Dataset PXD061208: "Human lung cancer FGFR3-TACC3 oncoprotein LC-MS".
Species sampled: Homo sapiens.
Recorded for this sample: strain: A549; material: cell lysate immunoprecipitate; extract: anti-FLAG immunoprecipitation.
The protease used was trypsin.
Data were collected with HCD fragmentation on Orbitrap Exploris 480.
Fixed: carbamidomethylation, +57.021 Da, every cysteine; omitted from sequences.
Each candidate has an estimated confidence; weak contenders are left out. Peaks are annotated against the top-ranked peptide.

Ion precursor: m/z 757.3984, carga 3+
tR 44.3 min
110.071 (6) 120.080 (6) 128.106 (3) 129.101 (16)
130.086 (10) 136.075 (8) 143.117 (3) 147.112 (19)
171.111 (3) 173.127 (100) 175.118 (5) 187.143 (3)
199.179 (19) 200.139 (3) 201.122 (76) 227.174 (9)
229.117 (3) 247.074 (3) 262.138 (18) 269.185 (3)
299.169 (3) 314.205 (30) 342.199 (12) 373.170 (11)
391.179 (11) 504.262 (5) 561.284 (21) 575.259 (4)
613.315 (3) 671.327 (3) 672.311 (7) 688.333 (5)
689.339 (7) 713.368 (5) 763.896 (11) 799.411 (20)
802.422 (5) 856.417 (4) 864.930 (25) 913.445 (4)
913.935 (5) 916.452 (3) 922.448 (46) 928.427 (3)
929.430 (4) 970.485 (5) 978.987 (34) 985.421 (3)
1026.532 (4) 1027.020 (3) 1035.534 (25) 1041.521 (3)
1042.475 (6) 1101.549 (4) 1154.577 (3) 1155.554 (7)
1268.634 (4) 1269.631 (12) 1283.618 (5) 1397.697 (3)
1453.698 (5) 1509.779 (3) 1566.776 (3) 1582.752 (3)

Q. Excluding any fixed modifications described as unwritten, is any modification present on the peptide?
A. No, none.

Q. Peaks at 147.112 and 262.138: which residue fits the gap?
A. The distance between the peaks is 115.026, which fits the residue mass of aspartate (D), 115.027.

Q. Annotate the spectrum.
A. 129.101 = y1-H2O | 130.086 = y1-NH3 | 143.117 = int GI-CO | 147.112 = y1 | 171.111 = int GI | 173.127 = a2 | 199.179 = int IL-CO | 201.122 = b2 | 227.174 = int IL | 229.117 = int LD | 247.074 = int DM | 262.138 = y2 | 299.169 = int LQG | 314.205 = b3 | 342.199 = int LLD | 373.170 = y3-H2O | 391.179 = y3 | 504.262 = y4 | 561.284 = y5 | 671.327 = y6-H2O | 672.311 = y6-NH3 | 689.339 = y6 | 713.368 = y13²⁺ | 763.896 = y14²⁺ | 799.411 = y15²⁺ | 802.422 = y7 | 856.417 = y16-NH3²⁺ | 864.930 = y16²⁺ | 913.445 = y17-H2O²⁺ | 913.935 = y17-NH3²⁺ | 922.448 = y17²⁺ | 978.987 = y18²⁺ | 1027.020 = y19-NH3²⁺ | 1035.534 = y19²⁺ | 1101.549 = y10 | 1154.577 = y11-H2O | 1155.554 = y11-NH3 | 1269.631 = y12

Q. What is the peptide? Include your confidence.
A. SILLDMATRPAGQNLQGIEDK
Match probability: 0.90